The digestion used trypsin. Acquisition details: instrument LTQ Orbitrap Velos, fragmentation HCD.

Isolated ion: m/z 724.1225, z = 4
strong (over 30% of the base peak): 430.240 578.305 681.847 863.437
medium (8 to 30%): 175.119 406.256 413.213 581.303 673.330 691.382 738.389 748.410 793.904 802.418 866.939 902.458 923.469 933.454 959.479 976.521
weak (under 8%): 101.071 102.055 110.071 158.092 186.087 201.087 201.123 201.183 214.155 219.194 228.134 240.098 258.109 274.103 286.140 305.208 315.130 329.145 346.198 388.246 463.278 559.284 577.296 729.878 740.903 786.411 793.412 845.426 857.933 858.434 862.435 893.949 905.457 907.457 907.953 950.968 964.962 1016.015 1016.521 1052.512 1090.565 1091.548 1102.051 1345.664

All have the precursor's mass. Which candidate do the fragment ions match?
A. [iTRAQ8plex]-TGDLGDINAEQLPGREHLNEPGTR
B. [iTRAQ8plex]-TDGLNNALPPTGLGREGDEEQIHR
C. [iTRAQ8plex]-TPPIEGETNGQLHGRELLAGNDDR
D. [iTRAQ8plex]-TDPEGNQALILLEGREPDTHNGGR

[iTRAQ8plex]-TGDLGDINAEQLPGREHLNEPGTR, choice A. The b and y ion matches total 23 for A, 6 for B, 3 for C and 2 for D.

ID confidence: very high
Interpreted peaks: 175.12 (y1) | 430.24 (y4) | 559.28 (y5) | 673.33 (y6) | 786.41 (y7) | 923.47 (y8) | 1052.51 (y9) | 681.85 (y12^2+) | 738.39 (y13^2+) | 802.42 (y14^2+) | 866.94 (y15^2+) | 902.46 (y16^2+) | 959.48 (y17^2+) | 1016.02 (y18^2+) | 1102.05 (y20^2+) | 406.26 (b1) | 463.28 (b2) | 578.31 (b3) | 691.38 (b4) | 748.41 (b5) | 863.44 (b6) | 976.52 (b7) | 1090.57 (b8) | 158.09 (y1-17) | 413.21 (y4-17) | 905.46 (y8-18) | 1345.66 (y12-17) | 729.88 (y13-17^2+) | 793.41 (y14-18^2+) | 793.90 (y14-17^2+) | 857.93 (y15-18^2+) | 858.43 (y15-17^2+) | 893.95 (y16-17^2+) | 950.97 (y17-17^2+) | 845.43 (b6-18) | 186.09 (int(NA)) | 201.09 (int(AE)) | 228.13 (int(IN)) | 240.10 (int(EQ-18)) | 258.11 (int(EQ)) | 286.14 (int(GDL)) | 315.13 (int(NAE)) | 329.15 (int(AEQ)) | 101.07 (imm. Q) | 102.06 (imm. E) | 110.07 (imm. H) | 305.21 (intact tag) | 1016.52 (y18^2+ iso1)